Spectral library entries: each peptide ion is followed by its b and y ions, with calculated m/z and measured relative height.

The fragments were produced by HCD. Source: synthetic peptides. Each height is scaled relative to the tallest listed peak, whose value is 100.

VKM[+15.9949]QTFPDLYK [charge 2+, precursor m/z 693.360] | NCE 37
(147.113, 51) <y1>
(228.171, 38) <b2>
(310.176, 56) <y2>
(318.174, 1) <y5^2+>
(375.206, 9) <b3>
(423.260, 36) <y3>
(503.265, 3) <b4>
(538.287, 8) <y4>
(604.312, 3) <b5>
(635.340, 100) <y5>
(643.826, 6) <y10^2+>
(751.381, 6) <b6>
(782.408, 31) <y6>
(883.456, 26) <y7>
(963.460, 7) <b8>
(1011.515, 9) <y8>
(1076.544, 5) <b9>
(1158.550, 9) <y9>

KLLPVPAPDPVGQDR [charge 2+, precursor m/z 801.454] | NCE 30
(175.119, 12) <y1>
(242.186, 7) <b2>
(290.146, 1) <y2>
(355.270, 52) <b3>
(442.217, 15) <y8^2+>
(452.323, 3) <b4>
(475.226, 3) <y4>
(477.736, 2) <y9^2+>
(526.262, 37) <y10^2+>
(551.392, 37) <b5>
(575.796, 4) <y11^2+>
(624.323, 8) <y12^2+>
(648.444, 1) <b6>
(671.347, 95) <y6>
(680.865, 20) <y13^2+>
(719.481, 4) <b7>
(786.374, 1) <y7>
(883.427, 20) <y8>
(931.561, 19) <b9>
(954.464, 4) <y9>
(1051.517, 100) <y10>
(1150.585, 6) <y11>
(1247.638, 80) <y12>
(1360.722, 4) <y13>
(1473.806, 2) <y14>

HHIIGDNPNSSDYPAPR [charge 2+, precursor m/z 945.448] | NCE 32
(175.119, 5) <y1>
(272.172, 6) <y2>
(275.125, 100) <b2>
(388.209, 38) <b3>
(440.262, 18) <y4>
(501.293, 14) <b4>
(603.325, 80) <y5>
(673.342, 14) <b6>
(718.352, 3) <y6>
(787.385, 9) <b7>
(805.384, 4) <y7>
(876.919, 26) <y16^2+>
(892.416, 3) <y8>
(1006.459, 3) <y9>
(1103.512, 30) <y10>
(1217.555, 42) <y11>
(1287.571, 12) <b12>
(1332.582, 11) <y12>
(1389.603, 53) <y13>
(1450.635, 2) <b13>
(1502.687, 71) <y14>
(1615.771, 66) <y15>

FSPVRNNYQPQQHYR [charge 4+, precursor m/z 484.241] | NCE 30
(175.119, 9) <y1>
(235.108, 24) <b2>
(238.124, 4) <y3^2+>
(338.182, 12) <y2>
(414.709, 66) <y6^2+>
(475.241, 20) <y3>
(501.911, 2) <y11^3+>
(534.934, 7) <y12^3+>
(567.285, 38) <y13^3+>
(596.296, 8) <y14^3+>
(603.300, 28) <y4>
(731.358, 11) <y5>
(752.364, 3) <y11^2+>
(801.898, 5) <y12^2+>
(828.411, 100) <y6>
(956.470, 5) <y7>

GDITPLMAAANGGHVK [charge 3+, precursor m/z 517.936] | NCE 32
(147.113, 13) <y1>
(173.056, 18) <b2>
(246.181, 7) <y2>
(286.140, 24) <b3>
(306.167, 5) <y6^2+>
(341.685, 5) <y7^2+>
(377.204, 3) <y8^2+>
(383.240, 6) <y3>
(387.187, 38) <b4>
(412.722, 4) <y9^2+>
(440.262, 5) <y4>
(478.243, 14) <y10^2+>
(497.283, 21) <y5>
(534.785, 11) <y11^2+>
(583.311, 100) <y12^2+>
(597.324, 2) <b6>
(611.326, 33) <y6>
(633.835, 48) <y13^2+>
(682.363, 47) <y7>
(728.365, 2) <b7>
(753.400, 59) <y8>
(799.402, 1) <b8>
(824.437, 80) <y9>
(955.478, 80) <y10>
(1068.562, 21) <y11>
(1165.615, 5) <y12>

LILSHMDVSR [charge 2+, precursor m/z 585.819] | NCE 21
(175.119, 5) <y1>
(227.175, 29) <b2>
(262.151, 3) <y2>
(340.259, 8) <b3>
(361.219, 12) <y3>
(372.677, 9) <y6^2+>
(416.193, 17) <y7^2+>
(427.292, 5) <b4>
(472.735, 100) <y8^2+>
(476.246, 4) <y4>
(529.277, 13) <y9^2+>
(564.350, 7) <b5>
(607.287, 17) <y5>
(744.346, 17) <y6>
(810.418, 10) <b7>
(831.378, 31) <y7>
(909.486, 3) <b8>
(944.462, 37) <y8>

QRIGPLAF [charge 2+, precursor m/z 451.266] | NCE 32
(166.086, 100) <y1>
(237.123, 33) <y2>
(276.666, 21) <b5^2+>
(285.167, 7) <b2>
(333.208, 6) <b6^2+>
(368.727, 1) <b7^2+>
(398.251, 3) <b3>
(455.272, 20) <b4>
(552.325, 6) <b5>
(665.409, 81) <b6>
(736.446, 57) <b7>

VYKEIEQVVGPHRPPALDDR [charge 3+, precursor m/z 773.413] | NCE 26
(175.119, 14) <y1>
(290.146, 57) <y2>
(520.277, 29) <b4>
(615.821, 29) <y11^2+>
(633.361, 14) <b5>
(665.355, 29) <y12^2+>
(768.420, 29) <b13^2+>
(778.918, 43) <y14^2+>
(843.440, 57) <y15^2+>
(899.982, 57) <y16^2+>
(900.991, 43) <b16^2+>
(964.503, 100) <y17^2+>
(1015.047, 57) <b18^2+>
(1028.550, 43) <y18^2+>

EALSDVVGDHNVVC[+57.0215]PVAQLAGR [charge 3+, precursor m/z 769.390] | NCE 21
(201.087, 19) <b2>
(232.140, 6) <y2>
(303.178, 7) <y3>
(314.171, 9) <b3>
(401.203, 4) <b4>
(406.243, 47) <y8^2+>
(416.262, 7) <y4>
(486.258, 54) <y9^2+>
(516.230, 4) <b5>
(535.792, 6) <y10^2+>
(544.320, 10) <y5>
(569.262, 8) <b11^2+>
(618.796, 26) <b12^2+>
(668.331, 17) <b13^2+>
(710.878, 3) <y13^2+>
(714.426, 5) <y7>
(748.346, 25) <b14^2+>
(768.391, 4) <y14^2+>
(796.902, 38) <y15^2+>
(811.478, 100) <y8>
(846.436, 45) <y16^2+>
(881.925, 4) <b17^2+>
(886.415, 1) <b9>
(895.970, 15) <y17^2+>
(945.954, 2) <b18^2+>
(953.484, 22) <y18^2+>
(971.509, 51) <y9>
(997.000, 51) <y19^2+>
(1023.474, 1) <b10>
(1038.015, 2) <b20^2+>
(1053.542, 21) <y20^2+>
(1070.578, 16) <y10>
(1137.517, 3) <b11>
(1236.585, 7) <b12>
(1335.654, 16) <b13>
(1495.685, 10) <b14>

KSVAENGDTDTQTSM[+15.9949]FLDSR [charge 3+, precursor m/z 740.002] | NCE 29
(175.119, 25) <y1>
(216.134, 4) <b2>
(258.145, 7) <b5^2+>
(262.151, 100) <y2>
(315.203, 14) <b3>
(377.178, 43) <y3>
(386.240, 14) <b4>
(392.687, 7) <y6^2+>
(436.203, 7) <y7^2+>
(451.714, 7) <b9^2+>
(486.726, 4) <y8^2+>
(490.262, 29) <y4>
(509.228, 7) <b10^2+>
(515.282, 21) <b5>
(550.756, 21) <y9^2+>
(559.752, 32) <b11^2+>
(623.781, 4) <b12^2+>
(629.325, 7) <b6>
(637.330, 71) <y5>
(674.305, 11) <b13^2+>
(686.347, 11) <b7>
(784.366, 39) <y6>
(801.374, 32) <b8>
(871.398, 71) <y7>
(902.421, 18) <b9>
(972.445, 71) <y8>
(1017.448, 54) <b10>
(1100.504, 25) <y9>
(1118.496, 18) <b11>
(1246.555, 11) <b12>
(1347.602, 4) <b13>

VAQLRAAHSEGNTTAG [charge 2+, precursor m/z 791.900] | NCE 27
(171.113, 5) <b2>
(248.124, 6) <y3>
(299.171, 9) <b3>
(412.255, 4) <b4>
(424.248, 8) <b8^2+>
(467.764, 6) <b9^2+>
(520.236, 6) <y6>
(532.286, 21) <b10^2+>
(560.797, 20) <b11^2+>
(568.357, 12) <b5>
(617.818, 84) <b12^2+>
(639.394, 10) <b6>
(649.279, 5) <y7>
(668.342, 100) <b13^2+>
(706.847, 11) <y14^2+>
(710.431, 24) <b7>
(718.866, 88) <b14^2+>
(742.366, 10) <y15^2+>
(754.384, 76) <b15^2+>
(847.490, 81) <b8>
(873.370, 24) <y9>
(934.522, 25) <b9>
(944.407, 5) <y10>
(1015.444, 5) <y11>
(1063.564, 36) <b10>
(1120.586, 11) <b11>
(1171.545, 5) <y12>
(1234.629, 15) <b12>
(1284.629, 4) <y13>

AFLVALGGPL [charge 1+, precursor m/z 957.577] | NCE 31
(219.113, 42) <b2>
(229.155, 79) <y2>
(286.176, 28) <y3>
(332.197, 100) <b3>
(343.198, 22) <y4>
(431.265, 61) <b4>
(456.282, 28) <y5>
(502.302, 78) <b5>
(527.319, 19) <y6>
(615.386, 11) <b6>
(626.387, 5) <y7>
(672.408, 7) <b7>
(729.429, 9) <b8>
(826.482, 1) <b9>